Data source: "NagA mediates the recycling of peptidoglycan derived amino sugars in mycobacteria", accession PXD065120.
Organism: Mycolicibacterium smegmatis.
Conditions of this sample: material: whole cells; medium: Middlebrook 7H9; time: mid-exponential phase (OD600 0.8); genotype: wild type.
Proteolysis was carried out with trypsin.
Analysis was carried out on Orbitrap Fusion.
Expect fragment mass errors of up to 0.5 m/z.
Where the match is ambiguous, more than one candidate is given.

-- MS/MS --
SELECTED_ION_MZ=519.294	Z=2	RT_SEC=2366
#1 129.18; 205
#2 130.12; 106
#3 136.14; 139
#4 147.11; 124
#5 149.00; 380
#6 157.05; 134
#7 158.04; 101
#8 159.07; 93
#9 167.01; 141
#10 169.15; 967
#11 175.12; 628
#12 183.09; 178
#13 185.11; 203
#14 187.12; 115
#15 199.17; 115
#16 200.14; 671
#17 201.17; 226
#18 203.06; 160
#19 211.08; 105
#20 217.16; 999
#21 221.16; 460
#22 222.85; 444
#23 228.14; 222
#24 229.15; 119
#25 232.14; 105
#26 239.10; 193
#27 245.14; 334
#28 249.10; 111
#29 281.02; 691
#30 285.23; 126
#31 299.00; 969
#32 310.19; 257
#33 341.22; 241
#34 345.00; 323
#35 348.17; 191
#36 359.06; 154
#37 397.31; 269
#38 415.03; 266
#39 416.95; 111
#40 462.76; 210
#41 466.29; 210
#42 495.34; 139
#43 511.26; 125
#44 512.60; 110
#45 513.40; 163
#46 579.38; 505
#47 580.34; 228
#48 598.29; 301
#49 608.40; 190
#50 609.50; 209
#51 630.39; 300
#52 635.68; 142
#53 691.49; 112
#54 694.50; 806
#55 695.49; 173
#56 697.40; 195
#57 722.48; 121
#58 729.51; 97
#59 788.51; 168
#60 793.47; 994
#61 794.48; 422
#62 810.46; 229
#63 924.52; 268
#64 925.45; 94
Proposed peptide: LMVDLYKR (99%)
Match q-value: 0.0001 | Order not fixed by the main ion series: Y6-K7
Ion assignments:
175.12 → y1
466.29 → y3
579.38 → y4
694.50 → y5
793.47 → y6
397.31 → y6^2
924.52 → y7
462.76 → y7^2
245.14 → b2
285.23 → y2-H2O
217.16 → a2
136.14 → imm Y
580.34 → y4+i
695.49 → y5+i
794.48 → y6+i
925.45 → y7+i